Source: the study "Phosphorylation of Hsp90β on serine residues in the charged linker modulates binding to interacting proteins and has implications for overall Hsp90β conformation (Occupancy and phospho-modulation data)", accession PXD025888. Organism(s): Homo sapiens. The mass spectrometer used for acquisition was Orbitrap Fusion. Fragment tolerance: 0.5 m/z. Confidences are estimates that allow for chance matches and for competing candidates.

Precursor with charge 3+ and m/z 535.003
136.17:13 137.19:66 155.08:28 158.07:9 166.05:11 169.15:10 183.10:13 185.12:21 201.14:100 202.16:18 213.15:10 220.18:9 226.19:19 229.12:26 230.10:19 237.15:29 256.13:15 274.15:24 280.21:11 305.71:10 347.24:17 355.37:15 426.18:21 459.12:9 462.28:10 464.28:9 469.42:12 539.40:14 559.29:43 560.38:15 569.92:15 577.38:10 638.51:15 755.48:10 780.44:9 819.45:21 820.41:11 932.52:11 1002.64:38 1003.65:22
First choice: DIVHK[Label:13C(6)15N(2)]PGPIVLTVAK[Label:13C(6)15N(2)] [99%]
PTMs: a heavy SILAC label on K5 and a heavy SILAC label on K15 | Elemental formula: C62[13C]12H127N15[15N]4O19
Peak identities: 201.14 [a2], 137.19 [y1-H2O], 1002.64 [y10], 155.08 [y1], 229.12 [b2], 1003.65 [y10+i], 426.18 [y4 or y12^3], 226.19 [y2], 638.51 [y6 or y12^2], 569.92 [y11^2], 539.40 [y5], 755.48 [b7], 459.12 [y13^3]